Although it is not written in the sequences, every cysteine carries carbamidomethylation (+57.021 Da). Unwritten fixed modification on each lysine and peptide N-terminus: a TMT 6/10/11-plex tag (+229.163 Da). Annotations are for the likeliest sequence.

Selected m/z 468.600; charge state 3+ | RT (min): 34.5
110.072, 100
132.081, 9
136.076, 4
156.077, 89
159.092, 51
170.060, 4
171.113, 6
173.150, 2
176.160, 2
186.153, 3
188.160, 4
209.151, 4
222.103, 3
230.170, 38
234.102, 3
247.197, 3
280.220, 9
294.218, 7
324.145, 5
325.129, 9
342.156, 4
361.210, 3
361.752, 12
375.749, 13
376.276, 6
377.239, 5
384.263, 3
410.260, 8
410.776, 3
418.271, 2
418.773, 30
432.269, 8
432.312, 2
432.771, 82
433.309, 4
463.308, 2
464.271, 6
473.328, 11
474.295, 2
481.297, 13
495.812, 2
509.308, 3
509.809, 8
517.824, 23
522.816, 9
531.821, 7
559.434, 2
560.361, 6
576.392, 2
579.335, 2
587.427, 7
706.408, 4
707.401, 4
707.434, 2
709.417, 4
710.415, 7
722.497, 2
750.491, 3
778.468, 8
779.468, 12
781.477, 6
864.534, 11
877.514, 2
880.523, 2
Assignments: 156.077 y1 +H, 342.156 y2 +W, 222.103 y3²⁺ +T, 587.427 b1 +K, 294.218 b1²⁺, 750.491 b2 +Y, 375.749 b2²⁺, 864.534 b3 +N, 432.771 b3²⁺, 481.297 b4²⁺ +P, 531.821 b5²⁺ +T, 324.145 y2-H2O, 522.816 b5-H2O²⁺, 559.434 a1, 722.497 a2, 110.072 immonium H, 136.076 immonium Y, 159.092 immonium W, 230.170 tag ion
Peptide call: KYNPTWH, probability 95%
PTMs: only the fixed ones; Formula: C61[13C]8H100N14[15N]2O15; Explained intensity: 63%; Cleavages seen: 6 of 6; Measured neutral mass: 1402.778 Da; Order not shown by the fragments: none

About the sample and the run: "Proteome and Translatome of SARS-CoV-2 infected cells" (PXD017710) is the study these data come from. This sample is of Homo sapiens origin. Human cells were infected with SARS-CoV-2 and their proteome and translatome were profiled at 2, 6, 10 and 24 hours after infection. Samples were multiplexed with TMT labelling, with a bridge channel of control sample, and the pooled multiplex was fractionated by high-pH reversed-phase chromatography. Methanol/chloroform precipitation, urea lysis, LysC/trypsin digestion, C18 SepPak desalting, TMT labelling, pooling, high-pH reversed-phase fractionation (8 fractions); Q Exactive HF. Experimental condition: run type: fraction series; material: cells; fraction: 6. Proteins were digested with trypsin. Data were collected with HCD fragmentation on Q Exactive HF.